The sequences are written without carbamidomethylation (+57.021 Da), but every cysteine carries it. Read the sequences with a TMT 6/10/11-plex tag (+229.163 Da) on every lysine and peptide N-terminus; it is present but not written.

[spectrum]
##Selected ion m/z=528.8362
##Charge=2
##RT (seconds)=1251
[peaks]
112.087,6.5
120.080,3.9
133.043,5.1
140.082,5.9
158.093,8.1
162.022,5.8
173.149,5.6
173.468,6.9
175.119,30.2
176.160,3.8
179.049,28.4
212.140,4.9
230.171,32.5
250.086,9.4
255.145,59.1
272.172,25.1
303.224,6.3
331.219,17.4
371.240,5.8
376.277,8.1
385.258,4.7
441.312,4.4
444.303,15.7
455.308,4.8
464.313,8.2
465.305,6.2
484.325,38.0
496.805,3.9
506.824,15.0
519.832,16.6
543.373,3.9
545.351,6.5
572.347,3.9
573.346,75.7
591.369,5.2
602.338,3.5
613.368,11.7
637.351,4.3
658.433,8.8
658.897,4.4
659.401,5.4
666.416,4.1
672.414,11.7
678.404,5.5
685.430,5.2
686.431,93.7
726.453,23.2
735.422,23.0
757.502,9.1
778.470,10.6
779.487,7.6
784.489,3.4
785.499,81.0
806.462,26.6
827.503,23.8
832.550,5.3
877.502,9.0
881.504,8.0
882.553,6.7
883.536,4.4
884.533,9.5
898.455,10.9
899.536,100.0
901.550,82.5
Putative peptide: TLELVPR
Probability correct: 0.99
Molecular formula: C45[13C]4H86N11[15N]O13; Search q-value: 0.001; Order not fixed by the main ion series: none
Peak labels: b4+ at 686.431 | b5+ at 785.499 | b3+ at 573.346 | y2-NH3+ at 255.145 | y4+ at 484.325 | cleaved tag at 230.171 | y1+ at 175.119 | y2+ at 272.172 | y6+ at 726.453 | b1+ at 331.219 | p-H2O++ at 519.832 | b2+ at 444.303 | y5+ at 613.368 | a5+ at 757.502 | a4+ at 658.433 | y1-NH3+ at 158.093 | b6+ at 882.553 | immonium R-NH3 at 112.087 | a3+ at 545.351 | a1+ at 303.224 | y3+ at 371.240

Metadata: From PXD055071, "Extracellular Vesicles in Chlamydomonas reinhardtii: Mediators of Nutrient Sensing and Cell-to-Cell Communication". Sample organism: Chlamydomonas reinhardtii. The sample: material: extracellular vesicles from culture medium. Proteolytic enzyme: trypsin. How were the spectra acquired? On Orbitrap Fusion, using HCD.